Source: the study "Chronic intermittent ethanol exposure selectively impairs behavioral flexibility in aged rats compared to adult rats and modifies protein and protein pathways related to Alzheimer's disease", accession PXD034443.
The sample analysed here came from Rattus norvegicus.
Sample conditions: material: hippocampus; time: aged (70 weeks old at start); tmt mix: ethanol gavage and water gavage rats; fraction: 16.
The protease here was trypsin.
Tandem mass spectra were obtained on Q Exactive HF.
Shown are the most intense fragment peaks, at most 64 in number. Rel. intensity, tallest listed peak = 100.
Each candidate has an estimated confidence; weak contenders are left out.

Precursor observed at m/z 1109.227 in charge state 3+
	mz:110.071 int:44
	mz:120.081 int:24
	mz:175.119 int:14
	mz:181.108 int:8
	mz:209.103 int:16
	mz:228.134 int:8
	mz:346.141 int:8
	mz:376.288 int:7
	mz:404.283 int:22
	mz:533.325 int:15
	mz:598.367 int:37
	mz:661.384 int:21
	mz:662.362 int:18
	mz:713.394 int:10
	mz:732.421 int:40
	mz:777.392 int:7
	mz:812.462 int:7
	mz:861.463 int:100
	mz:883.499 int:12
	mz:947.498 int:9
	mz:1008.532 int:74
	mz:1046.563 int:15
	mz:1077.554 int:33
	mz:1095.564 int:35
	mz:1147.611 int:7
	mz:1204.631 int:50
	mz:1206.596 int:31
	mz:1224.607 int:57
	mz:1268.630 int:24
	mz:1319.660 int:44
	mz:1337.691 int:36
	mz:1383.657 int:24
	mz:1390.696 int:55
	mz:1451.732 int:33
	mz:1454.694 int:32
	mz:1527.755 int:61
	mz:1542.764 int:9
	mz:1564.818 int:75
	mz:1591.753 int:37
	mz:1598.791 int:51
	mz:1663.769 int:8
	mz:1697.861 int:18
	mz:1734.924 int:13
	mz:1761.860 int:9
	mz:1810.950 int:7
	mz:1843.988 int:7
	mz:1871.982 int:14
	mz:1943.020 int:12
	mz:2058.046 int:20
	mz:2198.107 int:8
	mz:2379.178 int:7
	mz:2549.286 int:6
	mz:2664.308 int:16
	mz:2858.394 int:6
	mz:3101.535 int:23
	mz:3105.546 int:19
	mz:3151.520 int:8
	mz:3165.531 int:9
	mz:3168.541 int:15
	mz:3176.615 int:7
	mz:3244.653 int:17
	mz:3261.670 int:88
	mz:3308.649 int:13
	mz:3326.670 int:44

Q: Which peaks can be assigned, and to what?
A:
175.119 y1+ +R
662.362 y5+
777.392 y6+ +D
947.498 y8+ +AV
1268.630 y11+ +GTY
1383.657 y12+ +D
1454.694 y13+ +A
1591.753 y14+ +H
1761.860 y16+ +VA
404.283 b1+ +[+304.2071]-V
533.325 b2+ +E
661.384 b3+ +Q
732.421 b4+ +A
861.463 b5+ +E
1008.532 b6+ +F
1095.564 b7+ +S
1224.607 b8+ +E
1337.691 b9+ +L
1451.732 b10+ +N
1564.818 b11+ +L
1734.924 b13+ +VA
1871.982 b14+ +H
1943.020 b15+ +A
2058.046 b16+ +D
2379.178 b19+ +GTY
2549.286 b21+ +AV
2664.308 b22+ +D
598.367 y5-CH4SO+
713.394 y6-CH4SO+
812.462 y7-CH4SO+
883.499 y8-CH4SO+
1046.563 y9-CH4SO+
1147.611 y10-CH4SO+
1204.631 y11-CH4SO+
1319.660 y12-CH4SO+
1390.696 y13-CH4SO+
1527.755 y14-CH4SO+
1598.791 y15-CH4SO+
1697.861 y16-CH4SO+
1810.950 y17-CH4SO+
2858.394 y26-CH4SO+
1077.554 b7-H2O+
1206.596 b8-H2O+
2198.107 b18-H2O+
376.288 a1+
1843.988 a14+
181.108 int(AH-CO)
209.103 int(AH)
228.134 int(LN)
110.071 imm(H)
120.081 imm(F)

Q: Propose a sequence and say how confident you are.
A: [+304.2071]-VEQAEFSELNLVAHADGTYAVDM[+15.9949]QVLR, probability 99%